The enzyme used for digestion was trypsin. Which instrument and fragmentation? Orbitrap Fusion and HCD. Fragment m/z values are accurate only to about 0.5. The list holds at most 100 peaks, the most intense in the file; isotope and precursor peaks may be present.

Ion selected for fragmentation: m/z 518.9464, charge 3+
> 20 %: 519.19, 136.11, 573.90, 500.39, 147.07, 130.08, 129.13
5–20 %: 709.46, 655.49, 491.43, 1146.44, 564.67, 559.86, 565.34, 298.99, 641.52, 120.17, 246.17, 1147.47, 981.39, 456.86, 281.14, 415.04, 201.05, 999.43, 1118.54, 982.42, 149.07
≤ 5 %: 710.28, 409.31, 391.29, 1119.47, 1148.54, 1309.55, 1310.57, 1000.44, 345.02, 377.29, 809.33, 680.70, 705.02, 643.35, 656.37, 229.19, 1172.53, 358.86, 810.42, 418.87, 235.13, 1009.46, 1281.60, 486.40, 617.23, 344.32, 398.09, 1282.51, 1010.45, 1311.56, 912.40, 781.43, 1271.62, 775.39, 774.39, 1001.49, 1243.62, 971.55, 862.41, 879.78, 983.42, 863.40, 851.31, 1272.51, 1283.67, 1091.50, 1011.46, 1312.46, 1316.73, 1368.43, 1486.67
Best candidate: HGIRLGFMSFYVK (99%)
Mods: none | Molecular formula: C74H111N19O16S | Mass error: -0.2 ppm | Intensity explained: 62% | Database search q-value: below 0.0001 | Neutral mass: 1553.817 Da | Stretches of unproven order: I3-R4, L5-F7
Fragment assignments: 136.11 (immonium Y) | 573.90 (b10++) | 500.39 (b9++) | 147.07 (y1) | 130.08 (y1-NH3) | 129.13 (y1-H2O) | 709.46 (y12++) | 655.49 (b11++) | 491.43 (b9-H2O++) | 1146.44 (b10) | 564.67 (b10-H2O++) | 298.99 (b8-H2O+++) | 120.17 (immonium F) | 246.17 (y2) | 1147.47 (b10 iso1) | 981.39 (b9-H2O) | 456.86 (b8++) | 999.43 (b9) | 1118.54 (a10) | 409.31 (y3) | 1309.55 (b11) | 1310.57 (b11 iso1) | 1000.44 (b9 iso1) | 680.70 (y11++) | 705.02 (b12++) | 643.35 (y5) | 229.19 (y2-NH3) | 912.40 (b8) | 781.43 (b7) | 774.39 (y6) | 1091.50 (y9)